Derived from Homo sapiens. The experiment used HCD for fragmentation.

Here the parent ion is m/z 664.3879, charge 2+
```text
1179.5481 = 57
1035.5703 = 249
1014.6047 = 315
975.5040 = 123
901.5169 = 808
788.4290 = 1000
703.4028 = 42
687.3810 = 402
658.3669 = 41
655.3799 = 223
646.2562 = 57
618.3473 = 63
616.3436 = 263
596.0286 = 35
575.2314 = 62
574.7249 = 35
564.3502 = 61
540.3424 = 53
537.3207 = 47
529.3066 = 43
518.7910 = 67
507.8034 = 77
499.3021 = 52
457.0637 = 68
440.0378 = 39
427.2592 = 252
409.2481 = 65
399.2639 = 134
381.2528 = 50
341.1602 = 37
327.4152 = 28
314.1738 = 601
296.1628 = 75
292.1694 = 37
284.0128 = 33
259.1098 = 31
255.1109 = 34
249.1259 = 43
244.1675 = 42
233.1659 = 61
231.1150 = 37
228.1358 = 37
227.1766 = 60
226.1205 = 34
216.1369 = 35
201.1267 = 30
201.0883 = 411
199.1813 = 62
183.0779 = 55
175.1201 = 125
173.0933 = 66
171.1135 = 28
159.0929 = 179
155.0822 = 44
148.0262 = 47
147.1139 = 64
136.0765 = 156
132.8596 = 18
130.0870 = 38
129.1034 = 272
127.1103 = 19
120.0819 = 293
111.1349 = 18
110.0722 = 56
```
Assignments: 129.1034 (y1-H2O) | 130.0870 (y1-NH3) | 147.1139 (y1) | 173.0933 (a2) | 183.0779 (b2-H2O) | 199.1813 (internal LL-CO) | 201.0883 (b2) | 227.1766 (internal LL) | 244.1675 (y2) | 296.1628 (b3-H2O) | 314.1738 (b3) | 399.2639 (a4) | 409.2481 (b4-H2O) | 427.2592 (b4) | 507.8034 (y9++) | 529.3066 (y4) | 540.3424 (b5) | 564.3502 (y10++) | 616.3436 (y5) | 655.3799 (precursor-H2O++) | 687.3810 (y6) | 788.4290 (y7) | 901.5169 (y8) | 1014.6047 (y9)
First choice: EALLLTASERPK
How sure: 99%
Modifications: none; Molecular formula: C58H102N16O19; Error: +7.9 ppm; Backbone bonds with an ion: 9 of 11; Taxon: Homo sapiens; Observed mass: 1326.761 Da